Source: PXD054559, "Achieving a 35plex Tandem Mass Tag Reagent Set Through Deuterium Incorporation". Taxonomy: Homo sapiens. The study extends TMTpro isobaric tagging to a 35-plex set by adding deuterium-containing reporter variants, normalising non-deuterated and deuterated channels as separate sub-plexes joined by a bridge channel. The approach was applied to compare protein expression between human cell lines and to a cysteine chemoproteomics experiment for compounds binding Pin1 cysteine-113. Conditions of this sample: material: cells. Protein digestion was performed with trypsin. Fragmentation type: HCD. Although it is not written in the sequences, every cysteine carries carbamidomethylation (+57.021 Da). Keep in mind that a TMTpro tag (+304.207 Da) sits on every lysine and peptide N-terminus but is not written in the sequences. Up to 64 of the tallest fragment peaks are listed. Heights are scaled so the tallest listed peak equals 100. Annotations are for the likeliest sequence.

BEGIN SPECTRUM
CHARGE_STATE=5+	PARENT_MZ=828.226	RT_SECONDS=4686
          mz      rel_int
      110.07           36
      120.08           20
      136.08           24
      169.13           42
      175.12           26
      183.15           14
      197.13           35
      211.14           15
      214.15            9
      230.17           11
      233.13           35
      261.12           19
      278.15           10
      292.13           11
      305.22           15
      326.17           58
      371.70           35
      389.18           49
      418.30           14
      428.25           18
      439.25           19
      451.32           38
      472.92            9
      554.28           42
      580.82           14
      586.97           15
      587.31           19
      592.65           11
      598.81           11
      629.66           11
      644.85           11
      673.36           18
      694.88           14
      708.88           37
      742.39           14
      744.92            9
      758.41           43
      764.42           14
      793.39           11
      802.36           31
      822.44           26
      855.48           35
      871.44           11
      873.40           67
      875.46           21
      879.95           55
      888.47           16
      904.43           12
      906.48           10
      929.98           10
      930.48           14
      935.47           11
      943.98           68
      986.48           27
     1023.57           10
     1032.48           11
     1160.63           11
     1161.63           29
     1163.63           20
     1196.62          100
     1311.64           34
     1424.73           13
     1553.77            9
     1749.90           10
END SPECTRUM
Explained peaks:
ion	m/z
y_1 +R	175.12
y_7	802.36
y_8 +A	873.40
y_9 +I	986.48
y_11 +PL	1196.62
y_11++	598.81
y_12 +D	1311.64
y_13 +I	1424.73
y_14 +E	1553.77
y_16 +PV	1749.90
y_16++	875.46
b_3 +WHN	742.39
b_3++	371.70
b_4 +L	855.48
b_4++	428.25
b_6 +PA	1023.57
b_7 +H	1160.63
b_7++	580.82
b_8++ +Q	644.85
b_9++ +G	673.36
b_10++ +A	708.88
b_10+++	472.92
b_11++ +V	758.41
b_12++ +Q	822.44
b_13++ +D	879.95
b_13+++	586.97
b_14++ +Q	943.98
b_14+++	629.66
b_13-NH3++	871.44
b_14-NH3++	935.47
PV-CO internal	169.13
LP-CO internal	183.15
PV internal	197.13
LP internal	211.14
PY-CO internal	233.13
PY internal	261.12
YQ internal	292.13
PVE internal	326.17
QPY internal	389.18
LPVE internal	439.25
PVEID internal	554.28
imm. H	110.07
imm. Y	136.08
intact tag	305.22
b_13+++ iso1	587.31
Call: WHNLPAHQGAVQDQPYQLPVEIDPLIASNTGMHR (confidence 99%)
Mods: only the fixed ones | Chemical formula: C178[13C]7H283N51[15N]2O53S | Calculated mass: 4136.0975 Da | Matched intensity: 81% | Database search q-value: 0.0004 | From protein: Lipopolysaccharide-responsive and beige-like anchor protein (LRBA, P50851) | Residues: 2550-2583 | Protein's organism: Homo sapiens | Residues the ladder does not order: W1-N3, P5-A6, P15-L18, P19-V20, P24-L25, S28-H33